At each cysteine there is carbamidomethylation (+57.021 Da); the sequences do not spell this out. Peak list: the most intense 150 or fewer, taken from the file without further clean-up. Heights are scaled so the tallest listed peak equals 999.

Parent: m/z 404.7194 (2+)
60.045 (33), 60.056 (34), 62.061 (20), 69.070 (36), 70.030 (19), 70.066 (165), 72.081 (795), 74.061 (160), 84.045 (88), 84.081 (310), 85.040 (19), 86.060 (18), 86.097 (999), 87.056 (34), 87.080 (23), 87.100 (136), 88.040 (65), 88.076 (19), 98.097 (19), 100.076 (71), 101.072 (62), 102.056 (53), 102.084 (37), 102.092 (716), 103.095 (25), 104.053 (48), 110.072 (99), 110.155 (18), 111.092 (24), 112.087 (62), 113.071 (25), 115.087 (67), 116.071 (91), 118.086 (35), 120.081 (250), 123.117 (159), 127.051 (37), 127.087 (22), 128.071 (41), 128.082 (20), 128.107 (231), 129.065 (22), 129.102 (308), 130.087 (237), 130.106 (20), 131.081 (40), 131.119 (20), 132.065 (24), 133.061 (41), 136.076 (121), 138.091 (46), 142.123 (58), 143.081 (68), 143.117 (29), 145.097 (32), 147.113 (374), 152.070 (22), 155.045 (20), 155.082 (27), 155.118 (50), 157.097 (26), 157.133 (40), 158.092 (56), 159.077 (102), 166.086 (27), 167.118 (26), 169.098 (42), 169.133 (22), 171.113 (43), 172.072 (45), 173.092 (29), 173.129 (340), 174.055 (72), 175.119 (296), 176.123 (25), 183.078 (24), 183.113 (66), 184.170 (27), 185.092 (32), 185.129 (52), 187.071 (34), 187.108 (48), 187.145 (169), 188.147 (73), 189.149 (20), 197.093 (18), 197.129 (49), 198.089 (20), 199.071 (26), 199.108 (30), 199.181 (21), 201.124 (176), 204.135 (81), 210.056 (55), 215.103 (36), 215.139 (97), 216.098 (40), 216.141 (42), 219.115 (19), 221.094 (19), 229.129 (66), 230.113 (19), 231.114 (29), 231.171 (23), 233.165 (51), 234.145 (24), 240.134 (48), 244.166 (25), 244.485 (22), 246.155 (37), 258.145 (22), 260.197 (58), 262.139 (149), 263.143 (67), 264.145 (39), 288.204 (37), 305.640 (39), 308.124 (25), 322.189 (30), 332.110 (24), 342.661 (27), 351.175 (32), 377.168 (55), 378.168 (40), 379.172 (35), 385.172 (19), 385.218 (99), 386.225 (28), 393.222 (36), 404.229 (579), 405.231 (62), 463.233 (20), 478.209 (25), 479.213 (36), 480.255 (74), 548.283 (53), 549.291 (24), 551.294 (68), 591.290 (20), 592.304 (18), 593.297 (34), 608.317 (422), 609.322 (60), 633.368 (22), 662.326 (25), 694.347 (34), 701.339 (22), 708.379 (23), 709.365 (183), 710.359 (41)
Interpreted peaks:
175.119	y1
246.155	y2
393.222	y3
480.255	y4
551.294	y5
608.317	y6
709.365	y7
201.124	b2
258.145	b3
158.092	y1-NH3
229.129	y2-NH3
463.233	y4-NH3
591.290	y6-NH3
183.113	b2-H2O
240.134	b3-H2O
173.129	a2
198.089	int GAS-H2O
216.098	int GAS
230.113	int TGA
60.045	imm S
72.081	imm V
74.061	imm T
112.087	imm R-NH3
120.081	imm F
176.123	y1 13C
609.322	y6 13C
Assignment: VTGASFAR (secure, 99%)
Modifications: none; Chemical formula: C35H57N11O11; Calculated monoisotopic mass: 807.4239 Da; Mass error: +0.4 ppm; Intensity explained: 28%; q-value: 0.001; Residues the ladder does not order: none

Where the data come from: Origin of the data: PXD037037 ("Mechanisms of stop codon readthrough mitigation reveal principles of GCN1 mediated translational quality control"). Species in the dataset: Caenorhabditis elegans and Homo sapiens. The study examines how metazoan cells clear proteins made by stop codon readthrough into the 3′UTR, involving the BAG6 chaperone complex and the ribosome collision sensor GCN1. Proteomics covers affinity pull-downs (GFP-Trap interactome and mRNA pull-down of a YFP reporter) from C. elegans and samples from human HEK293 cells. Protein digestion was performed with trypsin. The mass spectrometer used was Q Exactive HF, with HCD as the fragmentation method.